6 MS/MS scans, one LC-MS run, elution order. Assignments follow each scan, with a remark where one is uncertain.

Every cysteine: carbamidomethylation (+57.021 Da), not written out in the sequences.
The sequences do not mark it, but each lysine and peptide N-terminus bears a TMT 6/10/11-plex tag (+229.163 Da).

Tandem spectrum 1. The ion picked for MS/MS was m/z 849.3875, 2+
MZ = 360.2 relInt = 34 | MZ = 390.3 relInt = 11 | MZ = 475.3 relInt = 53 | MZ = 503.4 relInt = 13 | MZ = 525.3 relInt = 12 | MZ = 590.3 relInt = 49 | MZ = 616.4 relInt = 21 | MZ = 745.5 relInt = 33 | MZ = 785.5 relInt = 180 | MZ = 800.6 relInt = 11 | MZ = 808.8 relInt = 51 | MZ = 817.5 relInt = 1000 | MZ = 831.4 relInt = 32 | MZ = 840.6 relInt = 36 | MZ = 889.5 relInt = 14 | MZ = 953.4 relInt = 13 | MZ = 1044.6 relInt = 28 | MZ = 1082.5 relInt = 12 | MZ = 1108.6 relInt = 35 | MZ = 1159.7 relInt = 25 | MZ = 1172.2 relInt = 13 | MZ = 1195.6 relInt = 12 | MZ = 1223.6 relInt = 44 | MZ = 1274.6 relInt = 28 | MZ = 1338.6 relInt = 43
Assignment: CLLEM[Oxidation]TDDDANR, confident
Annotation: [(475.3, "y4"), (590.3, "y5"), (1223.6, "b8"), (1338.6, "b9"), (840.6, "parent-H2O++"), (1108.6, "b7"), (360.2, "y3"), (745.5, "b4"), (616.4, "b3"), (953.4, "y8"), (503.4, "b2"), (1082.5, "y9"), (390.3, "b1")]

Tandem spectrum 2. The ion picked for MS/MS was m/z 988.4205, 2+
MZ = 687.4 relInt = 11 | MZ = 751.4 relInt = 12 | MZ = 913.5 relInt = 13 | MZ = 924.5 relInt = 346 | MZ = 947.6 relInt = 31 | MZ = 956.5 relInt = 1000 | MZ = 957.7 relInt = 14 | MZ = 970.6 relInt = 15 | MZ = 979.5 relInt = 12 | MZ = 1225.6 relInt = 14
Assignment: M[Oxidation]GGMEGPFGGGM[Oxidation]ENMGR, doubtful / M[Oxidation]GGMEGPFGGGMENM[Oxidation]GR, doubtful / MGGM[Oxidation]EGPFGGGM[Oxidation]ENMGR, doubtful / MGGM[Oxidation]EGPFGGGMENM[Oxidation]GR, doubtful
Annotation for the leading candidate: [(924.5, "y9"), (751.4, "b5")]

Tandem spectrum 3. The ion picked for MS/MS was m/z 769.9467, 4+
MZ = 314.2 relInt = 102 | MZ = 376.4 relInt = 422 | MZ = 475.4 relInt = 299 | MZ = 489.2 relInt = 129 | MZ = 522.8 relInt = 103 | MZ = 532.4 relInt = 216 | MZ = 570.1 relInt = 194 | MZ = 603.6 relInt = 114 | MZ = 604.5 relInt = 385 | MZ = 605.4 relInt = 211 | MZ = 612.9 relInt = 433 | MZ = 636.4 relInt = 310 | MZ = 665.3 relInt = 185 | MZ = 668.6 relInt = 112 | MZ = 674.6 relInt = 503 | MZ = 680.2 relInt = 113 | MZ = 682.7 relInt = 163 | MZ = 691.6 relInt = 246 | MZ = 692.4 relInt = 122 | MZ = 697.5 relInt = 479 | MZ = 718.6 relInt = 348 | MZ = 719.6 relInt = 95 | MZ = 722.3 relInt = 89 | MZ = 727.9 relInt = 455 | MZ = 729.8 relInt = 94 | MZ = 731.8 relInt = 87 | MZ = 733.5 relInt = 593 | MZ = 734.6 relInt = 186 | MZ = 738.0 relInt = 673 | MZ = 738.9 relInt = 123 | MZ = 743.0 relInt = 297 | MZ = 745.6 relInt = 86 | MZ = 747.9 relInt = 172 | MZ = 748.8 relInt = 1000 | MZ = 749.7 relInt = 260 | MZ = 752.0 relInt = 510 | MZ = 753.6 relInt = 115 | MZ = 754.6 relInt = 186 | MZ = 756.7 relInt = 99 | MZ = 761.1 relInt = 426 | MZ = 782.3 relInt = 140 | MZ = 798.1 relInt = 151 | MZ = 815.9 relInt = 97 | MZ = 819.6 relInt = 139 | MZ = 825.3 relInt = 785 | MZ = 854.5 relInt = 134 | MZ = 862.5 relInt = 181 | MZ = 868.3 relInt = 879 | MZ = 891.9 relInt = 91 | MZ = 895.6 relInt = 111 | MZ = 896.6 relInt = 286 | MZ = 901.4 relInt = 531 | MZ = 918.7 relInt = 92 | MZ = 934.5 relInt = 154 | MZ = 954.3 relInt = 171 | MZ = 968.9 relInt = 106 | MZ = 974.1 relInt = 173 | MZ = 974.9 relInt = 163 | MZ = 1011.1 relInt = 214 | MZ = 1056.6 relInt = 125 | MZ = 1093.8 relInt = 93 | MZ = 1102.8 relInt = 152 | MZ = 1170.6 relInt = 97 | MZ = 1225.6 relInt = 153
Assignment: KLTGIKHELQANCYEEVK, confident
Annotation: [(868.3, "b16+++"), (825.3, "b15+++"), (733.5, "y4"), (901.4, "b17+++"), (674.6, "b12+++"), (727.9, "b13+++"), (612.9, "b10+++"), (376.4, "y1"), (604.5, "y3"), (636.4, "b11+++"), (475.4, "y2"), (896.6, "y5"), (1011.1, "b12++"), (734.6, "y4 iso1"), (665.3, "b6++"), (954.3, "b11++"), (798.1, "b8++ or y11-NH3++"), (854.5, "b9++"), (1056.6, "y6"), (1170.6, "y7"), (918.7, "b10++")]

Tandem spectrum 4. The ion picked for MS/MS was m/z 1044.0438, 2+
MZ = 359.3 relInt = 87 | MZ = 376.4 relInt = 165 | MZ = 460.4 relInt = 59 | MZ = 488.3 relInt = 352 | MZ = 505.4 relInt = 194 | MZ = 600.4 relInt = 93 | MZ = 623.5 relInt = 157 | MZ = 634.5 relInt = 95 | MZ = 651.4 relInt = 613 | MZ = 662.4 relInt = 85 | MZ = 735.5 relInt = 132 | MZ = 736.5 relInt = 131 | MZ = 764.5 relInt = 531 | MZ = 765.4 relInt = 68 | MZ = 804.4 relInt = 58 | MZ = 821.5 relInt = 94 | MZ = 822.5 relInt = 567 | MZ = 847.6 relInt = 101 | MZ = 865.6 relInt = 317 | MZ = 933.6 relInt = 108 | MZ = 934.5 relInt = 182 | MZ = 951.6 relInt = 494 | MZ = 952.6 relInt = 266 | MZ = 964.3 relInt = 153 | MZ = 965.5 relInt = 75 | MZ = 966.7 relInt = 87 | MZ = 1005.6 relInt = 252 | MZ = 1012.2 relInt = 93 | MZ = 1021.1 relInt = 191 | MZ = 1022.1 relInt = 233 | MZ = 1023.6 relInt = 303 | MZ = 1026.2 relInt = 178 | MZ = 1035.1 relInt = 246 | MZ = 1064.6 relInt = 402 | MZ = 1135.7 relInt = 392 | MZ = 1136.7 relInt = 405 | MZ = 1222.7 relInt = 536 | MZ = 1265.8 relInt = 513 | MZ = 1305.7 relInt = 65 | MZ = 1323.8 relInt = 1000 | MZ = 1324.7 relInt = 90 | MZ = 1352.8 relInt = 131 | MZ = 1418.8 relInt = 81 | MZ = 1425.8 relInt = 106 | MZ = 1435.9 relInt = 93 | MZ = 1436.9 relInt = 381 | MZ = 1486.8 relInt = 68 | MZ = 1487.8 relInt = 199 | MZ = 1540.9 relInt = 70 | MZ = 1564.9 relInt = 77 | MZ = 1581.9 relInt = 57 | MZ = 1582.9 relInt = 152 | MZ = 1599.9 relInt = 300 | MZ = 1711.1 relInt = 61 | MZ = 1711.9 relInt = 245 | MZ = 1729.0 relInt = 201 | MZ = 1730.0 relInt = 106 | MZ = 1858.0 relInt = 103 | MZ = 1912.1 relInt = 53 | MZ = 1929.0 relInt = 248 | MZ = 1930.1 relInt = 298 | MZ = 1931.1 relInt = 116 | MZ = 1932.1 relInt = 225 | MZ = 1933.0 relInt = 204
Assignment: EEYITSALESTEEK, confident
Annotation: [(1323.8, "y10"), (651.4, "b3"), (822.5, "y5"), (1222.7, "y9"), (764.5, "b4"), (1265.8, "b9"), (951.6, "y6"), (1136.7, "b8"), (1064.6, "y7"), (1135.7, "y8"), (1436.9, "y11"), (488.3, "b2"), (865.6, "b5"), (1023.6, "b7"), (1599.9, "y12"), (952.6, "b6"), (1005.6, "b7-H2O"), (1035.1, "parent-H2O++"), (1711.9, "b13"), (1729.0, "y13"), (505.4, "y2"), (934.5, "b6-H2O or y6-NH3"), (376.4, "y1"), (623.5, "a3"), (1582.9, "b12"), (735.5, "y4"), (1352.8, "b10"), (933.6, "y6-H2O"), (1425.8, "a11"), (1730.0, "y13 iso1"), (847.6, "b5-H2O"), (634.5, "y3"), (1435.9, "b11-H2O"), (1324.7, "y10 iso1"), (359.3, "b1"), (662.4, "y10++"), (1418.8, "y11-H2O"), (1564.9, "b12-H2O"), (765.4, "b4 iso1"), (1305.7, "y10-H2O"), (1711.1, "y13-H2O"), (460.4, "a2"), (804.4, "y5-H2O"), (1581.9, "y12-H2O")]

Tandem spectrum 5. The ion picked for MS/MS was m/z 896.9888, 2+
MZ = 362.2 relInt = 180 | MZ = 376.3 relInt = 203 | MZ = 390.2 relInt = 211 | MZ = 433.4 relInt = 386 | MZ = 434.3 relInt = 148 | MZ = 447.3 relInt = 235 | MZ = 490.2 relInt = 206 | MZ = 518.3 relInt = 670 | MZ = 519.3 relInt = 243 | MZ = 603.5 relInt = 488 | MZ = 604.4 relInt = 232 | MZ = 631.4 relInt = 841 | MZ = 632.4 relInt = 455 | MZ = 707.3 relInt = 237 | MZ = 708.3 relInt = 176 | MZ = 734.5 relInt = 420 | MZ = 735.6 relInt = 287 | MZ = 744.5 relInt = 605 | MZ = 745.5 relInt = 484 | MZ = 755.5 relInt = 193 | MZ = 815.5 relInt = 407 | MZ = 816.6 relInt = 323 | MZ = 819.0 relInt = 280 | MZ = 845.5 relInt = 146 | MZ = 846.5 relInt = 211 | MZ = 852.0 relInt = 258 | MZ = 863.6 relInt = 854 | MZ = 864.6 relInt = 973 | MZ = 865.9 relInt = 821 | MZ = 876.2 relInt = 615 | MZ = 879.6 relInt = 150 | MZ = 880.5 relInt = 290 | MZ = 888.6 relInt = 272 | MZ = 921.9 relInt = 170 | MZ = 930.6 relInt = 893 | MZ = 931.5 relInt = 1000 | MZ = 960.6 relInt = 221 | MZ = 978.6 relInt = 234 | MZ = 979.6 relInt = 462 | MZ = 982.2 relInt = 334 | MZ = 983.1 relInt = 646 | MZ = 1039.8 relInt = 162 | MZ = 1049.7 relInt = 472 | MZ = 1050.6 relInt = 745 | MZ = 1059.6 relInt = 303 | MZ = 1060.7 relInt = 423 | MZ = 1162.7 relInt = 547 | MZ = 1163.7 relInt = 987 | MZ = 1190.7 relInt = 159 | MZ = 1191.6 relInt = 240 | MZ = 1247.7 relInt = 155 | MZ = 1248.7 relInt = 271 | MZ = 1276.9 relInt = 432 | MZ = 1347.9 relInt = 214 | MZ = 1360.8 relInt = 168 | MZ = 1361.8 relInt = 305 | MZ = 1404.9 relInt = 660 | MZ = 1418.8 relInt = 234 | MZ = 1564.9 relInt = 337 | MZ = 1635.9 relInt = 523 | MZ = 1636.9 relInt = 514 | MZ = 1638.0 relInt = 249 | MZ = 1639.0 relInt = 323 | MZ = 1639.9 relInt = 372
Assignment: CGAILADEMGLGK, confident
Annotation: [(930.6, "b7"), (863.6, "y6"), (631.4, "b4"), (518.3, "b3"), (744.5, "b5"), (1162.7, "y9"), (603.5, "y4"), (1049.7, "y8"), (632.4, "b4 iso1"), (734.5, "y5"), (815.5, "b6"), (433.4, "y2"), (1059.6, "b8"), (519.3, "b3 iso1"), (447.3, "b2"), (978.6, "y7"), (604.4, "y4 iso1"), (960.6, "y7-H2O"), (390.2, "b1"), (846.5, "y6-NH3"), (490.2, "a3"), (376.3, "y1"), (362.2, "a1"), (1360.8, "b11"), (1190.7, "b9"), (1247.7, "b10"), (434.3, "y2 iso1"), (845.5, "y6-H2O")]

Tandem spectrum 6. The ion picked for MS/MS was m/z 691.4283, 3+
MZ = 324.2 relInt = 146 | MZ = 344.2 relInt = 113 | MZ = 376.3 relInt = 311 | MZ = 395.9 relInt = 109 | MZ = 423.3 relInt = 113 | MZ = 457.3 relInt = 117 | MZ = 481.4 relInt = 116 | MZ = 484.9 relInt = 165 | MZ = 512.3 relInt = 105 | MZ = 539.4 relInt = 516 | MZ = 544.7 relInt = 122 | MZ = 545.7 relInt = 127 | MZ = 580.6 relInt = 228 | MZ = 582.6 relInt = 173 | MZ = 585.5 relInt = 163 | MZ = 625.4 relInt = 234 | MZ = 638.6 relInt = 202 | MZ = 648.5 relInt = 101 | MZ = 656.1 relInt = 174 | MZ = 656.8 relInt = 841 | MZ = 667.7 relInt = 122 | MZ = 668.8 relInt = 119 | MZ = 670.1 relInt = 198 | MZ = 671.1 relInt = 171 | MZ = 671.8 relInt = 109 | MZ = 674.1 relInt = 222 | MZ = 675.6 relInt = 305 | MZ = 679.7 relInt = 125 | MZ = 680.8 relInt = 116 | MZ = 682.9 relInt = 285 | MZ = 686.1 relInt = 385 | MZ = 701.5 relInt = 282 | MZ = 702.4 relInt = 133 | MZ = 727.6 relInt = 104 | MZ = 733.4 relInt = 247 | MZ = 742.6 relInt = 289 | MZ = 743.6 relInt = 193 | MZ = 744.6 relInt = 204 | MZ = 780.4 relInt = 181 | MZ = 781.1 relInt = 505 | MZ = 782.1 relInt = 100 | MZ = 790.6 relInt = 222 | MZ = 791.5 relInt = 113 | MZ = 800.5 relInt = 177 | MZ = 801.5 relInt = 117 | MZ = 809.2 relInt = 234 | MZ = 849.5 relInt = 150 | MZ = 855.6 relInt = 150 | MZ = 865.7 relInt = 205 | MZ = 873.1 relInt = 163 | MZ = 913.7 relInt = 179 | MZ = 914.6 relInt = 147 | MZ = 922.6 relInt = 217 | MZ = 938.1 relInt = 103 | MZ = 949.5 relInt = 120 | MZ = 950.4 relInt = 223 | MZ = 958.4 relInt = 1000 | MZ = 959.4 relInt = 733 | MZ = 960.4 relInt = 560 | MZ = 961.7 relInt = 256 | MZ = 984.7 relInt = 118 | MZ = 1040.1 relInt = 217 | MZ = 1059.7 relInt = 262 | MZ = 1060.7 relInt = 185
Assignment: EEVVGVAQAINKK, tentative
Annotation: [(376.3, "y1"), (733.4, "y2"), (580.6, "y6++"), (457.3, "b7++")]

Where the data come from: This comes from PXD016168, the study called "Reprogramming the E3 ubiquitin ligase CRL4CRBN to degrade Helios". Origin (species): Homo sapiens. Conditions of this sample: run type: fraction series; strain: Jurkat; material: cells; health: T-cell acute lymphoblastic leukemia cell line; time: 4 hours; tmt channels: vehicle (DMSO) x3, ALV1 1 µM, ALV2 1 µM; fraction: 12. The protease used was trypsin. Peptides were fragmented with CID and the spectra were recorded on Orbitrap Fusion Lumos. Fragments were measured at unit resolution, so match them within 0.5 m/z.